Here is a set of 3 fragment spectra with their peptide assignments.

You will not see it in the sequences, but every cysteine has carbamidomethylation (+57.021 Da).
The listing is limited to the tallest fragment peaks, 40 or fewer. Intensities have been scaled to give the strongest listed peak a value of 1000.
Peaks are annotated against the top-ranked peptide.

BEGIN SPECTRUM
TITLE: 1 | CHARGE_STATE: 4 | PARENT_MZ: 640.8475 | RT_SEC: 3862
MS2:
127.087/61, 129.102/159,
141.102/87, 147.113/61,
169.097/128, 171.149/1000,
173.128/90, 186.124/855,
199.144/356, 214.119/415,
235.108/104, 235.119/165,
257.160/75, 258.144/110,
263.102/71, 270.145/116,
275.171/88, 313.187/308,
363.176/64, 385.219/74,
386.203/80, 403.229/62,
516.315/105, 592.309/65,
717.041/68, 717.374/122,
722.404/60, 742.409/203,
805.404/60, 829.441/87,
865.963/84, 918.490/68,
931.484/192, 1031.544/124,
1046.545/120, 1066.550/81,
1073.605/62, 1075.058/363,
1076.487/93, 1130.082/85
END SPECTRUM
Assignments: 147.113 y1 +K, 275.171 y2 +Q, 403.229 y3 +Q, 516.315 y4 +L, 742.409 y6 +PE, 829.441 y7 +S, 865.963 y15^2, 931.484 y16^2 +M, 1031.544 y18^2 +SI, 1075.058 y19^2 +S, 717.041 y19^3, 199.144 b2 +VV, 313.187 b3 +N, 129.102 y1-H2O, 257.160 y2-H2O, 258.144 y2-NH3, 385.219 y3-H2O, 386.203 y3-NH3, 1066.550 y19-NH3^2, 171.149 a2, 186.124 internal VN-CO, 214.119 internal VN, 717.374 y19^3+i
Putative peptide: VVNVSSIMSVRALKSCSPELQQK
Confidence: almost certain
Modified residues: only the fixed ones
Protein: Carbonyl reductase [NADPH] 1 (CBR1, P16152)
Organism: Homo sapiens
Residues whose order the peaks leave open: S6-I7, S9-C16, P18-E19

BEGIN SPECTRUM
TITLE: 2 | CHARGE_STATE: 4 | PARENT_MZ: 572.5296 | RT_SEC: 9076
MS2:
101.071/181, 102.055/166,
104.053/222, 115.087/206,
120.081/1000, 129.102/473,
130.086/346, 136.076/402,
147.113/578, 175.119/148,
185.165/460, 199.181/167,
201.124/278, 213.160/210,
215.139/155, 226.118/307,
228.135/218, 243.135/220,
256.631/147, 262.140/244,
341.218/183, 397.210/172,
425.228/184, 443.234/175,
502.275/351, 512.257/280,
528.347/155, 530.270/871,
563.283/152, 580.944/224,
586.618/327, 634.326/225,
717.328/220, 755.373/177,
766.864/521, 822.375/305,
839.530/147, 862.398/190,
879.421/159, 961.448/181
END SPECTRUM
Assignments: 147.113 y1 +K, 262.140 y2 +D, 717.328 y11^2, 766.864 y12^2 +V, 879.421 y14^2 +PQ, 586.618 y14^3, 443.234 b4, 530.270 b5 +S, 755.373 b7 +PQ, 129.102 y1-H2O, 130.086 y1-NH3, 822.375 y13-NH3^2, 425.228 b4-H2O, 512.257 b5-H2O, 256.631 b5-H2O^2, 502.275 a5, 226.118 internal PQ, 228.135 internal QV, 101.071 immonium Q, 104.053 immonium M, 120.081 immonium F, 136.076 immonium Y
Putative peptide: RNATSPQVQRPSFMDYFDK
Confidence: highly likely
Modified residues: none
Protein: Serine/threonine-protein kinase 3 (STK3, Q13188)
Organism: Homo sapiens
Residues whose order the peaks leave open: R1-T4, P6-Q7, Q9-F17

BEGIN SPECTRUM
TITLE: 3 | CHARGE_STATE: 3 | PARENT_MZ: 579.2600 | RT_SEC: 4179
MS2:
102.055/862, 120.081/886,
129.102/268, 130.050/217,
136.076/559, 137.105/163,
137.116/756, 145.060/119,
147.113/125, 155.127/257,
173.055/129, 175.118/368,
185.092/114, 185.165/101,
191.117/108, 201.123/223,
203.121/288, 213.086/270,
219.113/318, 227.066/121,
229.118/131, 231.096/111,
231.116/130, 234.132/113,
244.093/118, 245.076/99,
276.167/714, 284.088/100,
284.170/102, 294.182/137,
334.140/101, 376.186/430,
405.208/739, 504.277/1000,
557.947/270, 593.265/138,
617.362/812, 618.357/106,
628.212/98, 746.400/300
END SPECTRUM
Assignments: 175.118 y1 +R, 276.167 y2 +T, 405.208 y3 +E, 504.277 y4 +V, 617.362 y5 +L, 746.400 y6 +E, 173.055 b2 +DG, 284.088 b3-H2O, 628.212 b6-H2O, 145.060 a2, 102.055 immonium E
Putative peptide: DGEDQTQDTELVETR
Confidence: almost certain
Modified residues: none
Residues whose order the peaks leave open: D1-G2, E3-T9

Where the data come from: Origin (species): Homo sapiens. Enzyme: trypsin. MS/MS fragmentation: HCD.